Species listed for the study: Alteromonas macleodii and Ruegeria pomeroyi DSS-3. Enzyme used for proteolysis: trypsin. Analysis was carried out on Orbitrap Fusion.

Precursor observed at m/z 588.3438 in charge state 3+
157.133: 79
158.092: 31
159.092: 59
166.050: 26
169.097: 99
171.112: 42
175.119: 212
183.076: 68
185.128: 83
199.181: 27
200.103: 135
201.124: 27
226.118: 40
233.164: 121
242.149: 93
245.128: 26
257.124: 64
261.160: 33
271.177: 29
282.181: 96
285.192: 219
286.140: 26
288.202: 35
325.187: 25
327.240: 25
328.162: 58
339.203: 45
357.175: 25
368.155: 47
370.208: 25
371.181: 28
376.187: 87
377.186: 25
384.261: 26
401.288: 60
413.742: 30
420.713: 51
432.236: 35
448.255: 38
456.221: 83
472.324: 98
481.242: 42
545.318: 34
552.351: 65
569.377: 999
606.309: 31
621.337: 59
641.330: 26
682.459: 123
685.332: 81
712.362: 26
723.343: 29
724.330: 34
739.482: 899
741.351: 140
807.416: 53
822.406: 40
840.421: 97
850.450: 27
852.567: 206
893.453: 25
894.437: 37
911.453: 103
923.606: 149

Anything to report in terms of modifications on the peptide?
No, nothing to report.

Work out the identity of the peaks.
175.119 y(1); 288.202 y(2); 401.288 y(3); 472.324 y(4); 569.377 y(5); 285.192 y(5)^2; 682.459 y(6); 739.482 y(7); 852.567 y(8); 923.606 y(9); 200.103 b(2); 328.162 b(3); 456.221 b(5); 741.351 b(8); 840.421 b(9); 911.453 b(10); 158.092 y(1)-NH3; 271.177 y(2)-NH3; 384.261 y(3)-NH3; 552.351 y(5)-NH3; 183.076 b(2)-NH3; 368.155 b(4)-NH3; 723.343 b(8)-H2O; 724.330 b(8)-NH3; 822.406 b(9)-H2O; 893.453 b(10)-H2O; 894.437 b(10)-NH3; 157.133 int AL-CO; 169.097 int PA; 171.112 int VA; 185.128 int AL; 242.149 int GAL; 257.124 int QQ; 282.181 int LPA; 286.140 int LDG; 339.203 int GLPA; 357.175 int GALD; 370.208 int QGAL

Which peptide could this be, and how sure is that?
AQQGALDGVALGLPALLR, probability 99%

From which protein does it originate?
Nucleoside triphosphate pyrophosphohydrolase (SPO2469, Q5LQL9, Ruegeria pomeroyi), residues 138 to 155.

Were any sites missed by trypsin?
Missed cleavages: none.

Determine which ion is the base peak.
m/z 569.377 is identified as y(5), representing the last 5 residues (PALLR), charge 1+.